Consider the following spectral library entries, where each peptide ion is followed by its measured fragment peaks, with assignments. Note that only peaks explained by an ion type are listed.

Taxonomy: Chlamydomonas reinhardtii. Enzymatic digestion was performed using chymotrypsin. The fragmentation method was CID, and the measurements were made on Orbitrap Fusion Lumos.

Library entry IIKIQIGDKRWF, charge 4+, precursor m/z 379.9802
120.080, 1 (immonium F)
199.180, 9 (a2)
227.175, 4 (b2)
310.171, 2 (y4-NH3^2)
318.684, 13 (y4^2)
404.707, 2 (y6^2)
430.915, 56 (y10^3)
441.275, 4 (b8^2)
461.250, 3 (y7^2)
468.609, 94 (y11^3)
468.944, 100 (y11^3+i)
581.821, 8 (y9^2)
Conf.: 0.99